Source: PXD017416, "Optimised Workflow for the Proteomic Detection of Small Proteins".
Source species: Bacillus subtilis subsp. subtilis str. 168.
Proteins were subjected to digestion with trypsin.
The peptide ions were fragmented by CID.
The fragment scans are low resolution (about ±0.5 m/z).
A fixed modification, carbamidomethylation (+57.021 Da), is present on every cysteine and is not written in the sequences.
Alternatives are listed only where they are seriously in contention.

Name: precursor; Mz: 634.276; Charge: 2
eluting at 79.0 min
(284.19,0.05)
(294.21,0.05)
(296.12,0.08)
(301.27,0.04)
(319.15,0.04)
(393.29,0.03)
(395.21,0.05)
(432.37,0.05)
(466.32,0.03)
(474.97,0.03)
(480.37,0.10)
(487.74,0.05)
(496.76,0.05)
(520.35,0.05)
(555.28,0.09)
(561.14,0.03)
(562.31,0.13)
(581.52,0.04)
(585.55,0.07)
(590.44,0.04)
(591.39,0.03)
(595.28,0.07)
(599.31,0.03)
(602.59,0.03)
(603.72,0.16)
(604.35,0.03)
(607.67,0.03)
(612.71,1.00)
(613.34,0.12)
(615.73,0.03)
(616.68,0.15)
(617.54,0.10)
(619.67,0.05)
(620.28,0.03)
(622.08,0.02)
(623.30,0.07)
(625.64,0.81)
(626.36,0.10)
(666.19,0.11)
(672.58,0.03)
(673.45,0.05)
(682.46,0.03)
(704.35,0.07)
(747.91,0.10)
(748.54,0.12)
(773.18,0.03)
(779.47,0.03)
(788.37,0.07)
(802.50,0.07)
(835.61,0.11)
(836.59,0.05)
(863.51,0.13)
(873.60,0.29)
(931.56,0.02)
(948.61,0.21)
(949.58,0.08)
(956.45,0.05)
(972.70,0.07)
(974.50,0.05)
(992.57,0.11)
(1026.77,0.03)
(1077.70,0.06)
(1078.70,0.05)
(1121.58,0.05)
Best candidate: [Carbamyl]-TMEDMHSVFK
Chance of being right: 85%
Lower-ranked matches: something unlisted (confidence 15%)
Calculated mass: 1266.5373 Da; Bond coverage: 8 of 9; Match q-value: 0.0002; From protein: Aspartate ammonia-lyase (ansB, P26899); Residues: 166-175; Observed mass: 1266.537 Da; Order taken from the database: M5-H6
Peak assignments: 294.21: y2 | 393.29: y3 | 480.37: y4 | 520.35: b4 | 562.31: y9(2+) | 623.30: a5 | 625.64: p-H2O(2+) | 748.54: y6 | 788.37: b6 | 863.51: y7 | 956.45: b8-H2O | 992.57: y8 | 1121.58: b9